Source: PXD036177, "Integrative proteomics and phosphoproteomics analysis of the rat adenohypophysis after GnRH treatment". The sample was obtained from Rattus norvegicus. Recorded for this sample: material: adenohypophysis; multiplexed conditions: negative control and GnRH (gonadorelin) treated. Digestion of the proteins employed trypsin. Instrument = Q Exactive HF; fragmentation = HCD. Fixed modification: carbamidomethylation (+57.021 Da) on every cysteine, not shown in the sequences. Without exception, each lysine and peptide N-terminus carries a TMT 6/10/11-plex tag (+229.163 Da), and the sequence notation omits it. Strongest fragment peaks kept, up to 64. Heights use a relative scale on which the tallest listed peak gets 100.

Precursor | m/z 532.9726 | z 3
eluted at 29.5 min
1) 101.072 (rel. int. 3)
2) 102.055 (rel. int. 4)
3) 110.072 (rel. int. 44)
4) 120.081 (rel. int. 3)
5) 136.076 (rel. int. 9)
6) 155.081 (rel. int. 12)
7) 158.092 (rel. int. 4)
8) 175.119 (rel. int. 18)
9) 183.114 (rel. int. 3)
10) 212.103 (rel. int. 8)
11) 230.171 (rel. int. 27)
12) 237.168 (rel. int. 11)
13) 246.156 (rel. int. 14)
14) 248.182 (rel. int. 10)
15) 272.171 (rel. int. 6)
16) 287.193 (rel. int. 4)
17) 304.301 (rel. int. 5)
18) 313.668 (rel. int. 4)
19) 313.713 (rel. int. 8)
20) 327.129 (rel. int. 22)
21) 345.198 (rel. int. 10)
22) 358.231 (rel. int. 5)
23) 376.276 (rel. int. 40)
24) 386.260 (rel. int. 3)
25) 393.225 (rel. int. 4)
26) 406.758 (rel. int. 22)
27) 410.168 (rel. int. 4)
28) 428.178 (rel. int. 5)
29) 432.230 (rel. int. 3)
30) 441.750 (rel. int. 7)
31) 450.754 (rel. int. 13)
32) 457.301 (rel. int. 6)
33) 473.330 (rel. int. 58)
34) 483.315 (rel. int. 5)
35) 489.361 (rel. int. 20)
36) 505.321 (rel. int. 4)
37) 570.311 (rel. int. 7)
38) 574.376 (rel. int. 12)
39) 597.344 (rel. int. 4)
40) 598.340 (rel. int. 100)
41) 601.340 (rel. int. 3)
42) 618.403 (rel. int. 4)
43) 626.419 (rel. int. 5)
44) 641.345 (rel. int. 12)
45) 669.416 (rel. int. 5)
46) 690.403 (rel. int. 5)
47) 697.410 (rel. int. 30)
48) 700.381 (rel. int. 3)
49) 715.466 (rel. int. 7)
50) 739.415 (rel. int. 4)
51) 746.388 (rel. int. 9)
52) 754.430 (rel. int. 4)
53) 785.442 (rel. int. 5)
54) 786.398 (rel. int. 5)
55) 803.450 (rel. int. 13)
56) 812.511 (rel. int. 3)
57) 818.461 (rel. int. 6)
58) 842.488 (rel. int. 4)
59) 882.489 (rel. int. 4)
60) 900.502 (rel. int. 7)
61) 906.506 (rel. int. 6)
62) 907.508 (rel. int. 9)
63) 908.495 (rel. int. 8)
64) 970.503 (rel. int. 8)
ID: GPVDVPGGDTPK
ID confidence: firm
Modifications: only the fixed ones; Molecular formula: C65[13C]8H119N15[15N]2O22; Precursor error: +2.2 ppm; Matched intensity: 54%; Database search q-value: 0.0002; From protein: Solute carrier family 38 member 10 (Slc38a10, E9PT23)
Assigned peaks: 155.08: int(PG), 212.10: int(PGG), 230.17: whole tag, 237.17: y2++, 287.19: b1, 327.13: int(PGGD), 376.28: y1, 393.23: y6-H2O++, 428.18: int(PGGDT), 441.75: y7-H2O++, 450.75: y7++, 473.33: y2, 483.32: b3, 574.38: y3, 598.34: b4, 669.42: a5, 697.41: b5, 785.44: y6-H2O, 803.45: y6, 882.49: y7-H2O, 900.50: y7